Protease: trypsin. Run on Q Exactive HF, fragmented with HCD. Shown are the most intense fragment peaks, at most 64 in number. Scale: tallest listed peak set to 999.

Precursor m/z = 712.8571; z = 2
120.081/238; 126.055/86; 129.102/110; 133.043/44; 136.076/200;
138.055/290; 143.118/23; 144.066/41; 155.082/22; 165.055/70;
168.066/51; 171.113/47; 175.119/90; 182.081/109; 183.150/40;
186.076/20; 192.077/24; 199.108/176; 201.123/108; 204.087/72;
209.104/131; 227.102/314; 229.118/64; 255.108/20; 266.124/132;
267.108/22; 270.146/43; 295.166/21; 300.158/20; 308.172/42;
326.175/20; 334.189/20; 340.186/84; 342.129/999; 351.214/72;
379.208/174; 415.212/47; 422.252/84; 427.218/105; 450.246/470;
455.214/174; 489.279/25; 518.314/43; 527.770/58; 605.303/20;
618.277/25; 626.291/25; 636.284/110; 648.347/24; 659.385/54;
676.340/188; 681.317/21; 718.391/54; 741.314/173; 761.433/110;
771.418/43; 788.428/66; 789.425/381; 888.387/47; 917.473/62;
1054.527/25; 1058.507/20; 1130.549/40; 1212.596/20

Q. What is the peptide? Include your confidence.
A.
1) AHGLAPEIPEDLY (prob. 0.99)

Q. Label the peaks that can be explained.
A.
182.08: y1 +Y
295.17: y2 +L
636.28: y5 +PED
209.10: b2 +AH
266.12: b3 +G
379.21: b4 +L
450.25: b5 +A
676.34: b7 +PE
789.43: b8 +I
1130.55: b11 +PED
618.28: y5-H2O
771.42: b8-H2O
351.21: a4
422.25: a5
648.35: a7
761.43: a8
308.17: int HGL
340.19: int PEI
342.13: int PED
455.21: int IPED
136.08: imm. Y

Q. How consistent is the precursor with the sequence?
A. Since the calculated m/z is 712.8564, the error works out to +0.9 ppm.